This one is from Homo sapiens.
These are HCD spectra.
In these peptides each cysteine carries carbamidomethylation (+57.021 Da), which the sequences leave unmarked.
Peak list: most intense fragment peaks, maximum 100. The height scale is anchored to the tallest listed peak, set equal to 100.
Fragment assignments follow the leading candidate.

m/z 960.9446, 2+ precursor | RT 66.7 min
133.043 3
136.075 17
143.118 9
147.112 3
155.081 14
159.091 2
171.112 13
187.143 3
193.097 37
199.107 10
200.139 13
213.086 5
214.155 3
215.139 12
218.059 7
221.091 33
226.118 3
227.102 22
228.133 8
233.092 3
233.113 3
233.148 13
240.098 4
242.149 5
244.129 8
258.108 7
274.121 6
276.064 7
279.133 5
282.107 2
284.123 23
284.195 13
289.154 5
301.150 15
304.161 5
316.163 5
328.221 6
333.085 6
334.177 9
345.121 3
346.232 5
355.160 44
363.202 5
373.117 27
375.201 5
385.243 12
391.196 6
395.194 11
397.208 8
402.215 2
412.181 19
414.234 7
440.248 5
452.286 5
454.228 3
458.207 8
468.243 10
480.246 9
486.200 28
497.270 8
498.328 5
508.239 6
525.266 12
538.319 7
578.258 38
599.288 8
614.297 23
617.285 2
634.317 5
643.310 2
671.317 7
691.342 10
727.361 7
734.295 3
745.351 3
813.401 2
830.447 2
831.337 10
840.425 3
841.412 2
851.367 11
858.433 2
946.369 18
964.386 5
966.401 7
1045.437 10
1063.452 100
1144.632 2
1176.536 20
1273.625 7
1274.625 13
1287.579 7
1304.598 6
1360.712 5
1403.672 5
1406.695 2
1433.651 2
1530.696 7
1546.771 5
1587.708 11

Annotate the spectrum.
1063.452: y9 | 355.160: internal PEQ | 578.258: y5 | 193.097: a2 | 221.091: b2 | 486.200: internal LPDC | 373.117: internal PDC | 614.297: internal PDCLK | 284.123: internal GPE | 1176.536: y10 | 412.181: internal GPEQ | 136.075: imm(Y) | 851.367: y7 | 1587.708: y14 | 468.243: internal PEQL | 691.342: y6 | 1045.437: y9-H2O | 334.177: b3 | 599.288: b6-H2O | 397.208: internal LGPE | 671.317: internal PDCLKG | 727.361: b13-H2O++ | 1530.696: y13 | 1287.579: y11-NH3 | 966.401: y8 | 1304.598: y11 | 391.196: b4 | 333.085: internal GCD | 316.163: b3-H2O | 363.202: a4 | 840.425: b8-H2O | 233.113: y2 | 745.351: b7 | 454.228: internal QLPD | 133.043: imm(C(cam)) | 858.433: b8 | 1433.651: y12 | 617.285: b6 | 841.412: b8-NH3 | 402.215: internal CLK

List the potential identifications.
GYLGPEQLPDCLKGCDV (secure)

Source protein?
Malate dehydrogenase, mitochondrial (MDH2, P40926), residues 79 to 95.

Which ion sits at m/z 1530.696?
The m/z 1530.696 peak is y13, meaning the last 13 residues (PEQLPDCLKGCDV), charge 1+.

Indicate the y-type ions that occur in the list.
y2, y5, y6, y7, y8, y9, y10, y11, y12, y13 and y14.

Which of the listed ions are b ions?
b2, b3, b4, b6, b7 and b8.